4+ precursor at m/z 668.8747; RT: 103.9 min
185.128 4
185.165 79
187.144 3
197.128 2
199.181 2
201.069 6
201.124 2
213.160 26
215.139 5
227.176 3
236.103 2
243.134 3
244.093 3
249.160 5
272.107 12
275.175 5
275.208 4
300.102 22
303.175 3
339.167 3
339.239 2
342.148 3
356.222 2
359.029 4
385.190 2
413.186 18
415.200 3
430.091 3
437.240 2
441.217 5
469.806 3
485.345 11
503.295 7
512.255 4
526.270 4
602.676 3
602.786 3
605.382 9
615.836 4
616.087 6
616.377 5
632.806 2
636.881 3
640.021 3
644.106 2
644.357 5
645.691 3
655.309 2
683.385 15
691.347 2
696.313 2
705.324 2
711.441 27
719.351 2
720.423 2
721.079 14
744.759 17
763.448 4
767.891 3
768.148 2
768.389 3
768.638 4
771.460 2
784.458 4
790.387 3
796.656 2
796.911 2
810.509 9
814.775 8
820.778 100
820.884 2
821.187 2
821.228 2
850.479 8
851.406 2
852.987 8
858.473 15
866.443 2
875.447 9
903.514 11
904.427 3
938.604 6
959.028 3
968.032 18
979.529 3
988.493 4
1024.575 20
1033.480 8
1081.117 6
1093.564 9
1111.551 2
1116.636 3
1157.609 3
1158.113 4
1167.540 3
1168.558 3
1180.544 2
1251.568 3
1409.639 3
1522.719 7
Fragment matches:
820.778 → y21+++
185.165 → a2+
711.441 → y6+
213.160 → b2+
300.102 → int C(nem)A
1024.575 → y18++
413.186 → int IC(nem)A
968.032 → y17++
744.759 → y20+++
683.385 → y18+++
858.473 → y22+++
721.079 → y19+++
272.107 → int C(nem)A-CO
903.514 → y16++
485.345 → y4+
810.509 → y7+
605.382 → y11++
852.987 → y15++
1081.117 → y19++
938.604 → y8+
616.087 → y21++++ isotope
215.139 → int LE-CO
644.357 → y22++++ isotope
441.217 → b3+
526.270 → int IC(nem)AI
512.255 → b4+
185.128 → int AI
615.836 → y21++++
275.208 → y2+
784.458 → y14++
959.028 → y17-H2O++
342.148 → int IC(nem)
645.691 → y17+++
1116.636 → y20++
243.134 → int LE
227.176 → int IL
602.676 → y16+++
469.806 → y8++
720.423 → y13++
199.181 → int IL-CO
339.239 → int PLK
356.222 → y6++
644.106 → y22++++
437.240 → int PEPL
197.128 → int VP
Suggested sequence: VIC(nem)AILETHQTETGIKVPEPLKK (very high, 99%)
PTMs: N-ethylmaleimide on C3
Molecular formula: C120H202N30O36S
Theoretical neutral mass: 2671.4619 Da
Precursor error: +2.9 ppm
Cleavages seen: 16 of 22
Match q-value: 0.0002
Protein: serine--tRNA ligase (SerRS, Q9VQL1)
Protein positions: 437-459
Stretches of unproven order: T11-E12, T13-I15, P18-E19, P20-L21

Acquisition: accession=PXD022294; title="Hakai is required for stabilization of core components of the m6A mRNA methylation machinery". This one is from Drosophila melanogaster. Conditions of this sample: strain: S2R+; material: cells; silac mix: Hakai knockdown (heavy) vs lacZ control knockdown (light), forward. Protease: trypsin. The measurements used Q Exactive Plus as the mass spectrometer and HCD for fragmentation.